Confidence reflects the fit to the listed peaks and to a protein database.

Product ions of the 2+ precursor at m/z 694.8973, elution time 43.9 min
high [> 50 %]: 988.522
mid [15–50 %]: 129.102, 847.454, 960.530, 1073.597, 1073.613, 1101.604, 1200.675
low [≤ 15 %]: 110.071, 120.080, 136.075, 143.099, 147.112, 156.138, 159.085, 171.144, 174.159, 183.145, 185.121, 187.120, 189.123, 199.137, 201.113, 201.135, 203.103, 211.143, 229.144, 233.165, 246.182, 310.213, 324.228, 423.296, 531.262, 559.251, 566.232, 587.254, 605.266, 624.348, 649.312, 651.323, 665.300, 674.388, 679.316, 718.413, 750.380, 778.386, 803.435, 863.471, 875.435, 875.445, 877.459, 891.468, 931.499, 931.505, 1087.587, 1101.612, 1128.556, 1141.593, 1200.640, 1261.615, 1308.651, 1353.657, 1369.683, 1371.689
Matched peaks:
988.52 → b11
1101.60 → b12
1073.61 → a12
960.53 → a11
1200.68 → b13
189.12 → y2
211.14 → b2
324.23 → b3
891.47 → y10-H2O
110.07 → immonium H
803.44 → b8
931.50 → b10
310.21 → int(PLV)
423.30 → b4
Sequence: LPLVGGHEGAGIVVA (confident)
Error: -1.7 ppm
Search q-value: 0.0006

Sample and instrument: The digest was prepared with trypsin.